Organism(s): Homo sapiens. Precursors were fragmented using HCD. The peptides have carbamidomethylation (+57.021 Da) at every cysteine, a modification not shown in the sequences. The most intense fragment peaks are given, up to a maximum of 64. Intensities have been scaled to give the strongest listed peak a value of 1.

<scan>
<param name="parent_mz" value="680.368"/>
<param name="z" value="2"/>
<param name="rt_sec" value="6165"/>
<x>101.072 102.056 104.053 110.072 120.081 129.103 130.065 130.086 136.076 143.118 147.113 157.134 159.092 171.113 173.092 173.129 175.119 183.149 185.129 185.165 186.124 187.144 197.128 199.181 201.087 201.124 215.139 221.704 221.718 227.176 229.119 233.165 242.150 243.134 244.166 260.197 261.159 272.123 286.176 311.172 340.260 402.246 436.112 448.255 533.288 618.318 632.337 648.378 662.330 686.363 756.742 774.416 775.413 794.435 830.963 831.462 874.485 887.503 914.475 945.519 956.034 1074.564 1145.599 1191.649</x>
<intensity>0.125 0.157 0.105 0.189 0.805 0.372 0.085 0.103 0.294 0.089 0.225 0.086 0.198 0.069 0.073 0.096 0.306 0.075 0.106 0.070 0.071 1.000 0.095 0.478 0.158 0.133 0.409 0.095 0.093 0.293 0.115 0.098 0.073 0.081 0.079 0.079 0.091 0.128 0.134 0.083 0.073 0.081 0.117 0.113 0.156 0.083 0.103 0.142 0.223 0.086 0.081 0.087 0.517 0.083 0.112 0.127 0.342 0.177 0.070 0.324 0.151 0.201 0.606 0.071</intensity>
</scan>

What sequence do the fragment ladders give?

Precursor record: m/z 680.368 | charge 2+ | neutral mass 1358.721 Da.

Here is the y series, read from the C-terminus and starting from water plus a proton (19.018):
y1 175.119: +156.101 = R
y3 402.246: +227.127 = a mass that would fit A + R, or L/I + N, or Q + V
y4 533.288: +131.042 = M
y5 662.330: +129.042 = E
y6 775.413: +113.083 = L/I
y7 874.485: +99.072 = V
y8 945.519: +71.034 = A
y9 1074.564: +129.045 = E
y10 1145.599: +71.035 = A
Last y -> MH+ (whole peptide): 214.13 = a mass that would fit L/I + T

From the N-terminus, the b series, with one proton (1.007) as its origin:
b2 215.139: +214.132 = a mass that would fit L/I + T
b3 286.176: +71.037 = A

Reading, N- to C-terminus: <gap 214.132>AEAVLEM<gap 227.127>R (unresolved stretches are given as masses). L is written for L/I.

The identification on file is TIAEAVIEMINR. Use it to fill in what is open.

214.132: TI, 214.132 by calculation
227.127: IN, 227.127 by calculation
Peptide mass: 1358.723 Da (calculated).

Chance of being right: 99%
Identified fragments:
- imm. E, 102.056
- imm. M, 104.053
- y1+, 175.119
- a2+, 187.144
- b2-H2O+, 197.128
- b2+, 215.139
- AEA internal, 272.123
- b3+, 286.176
- y3+, 402.246
- y4+, 533.288
- y5+, 662.330
- y6+, 775.413
- y7+, 874.485
- y8+, 945.519
- y9+, 1074.564
- y10+, 1145.599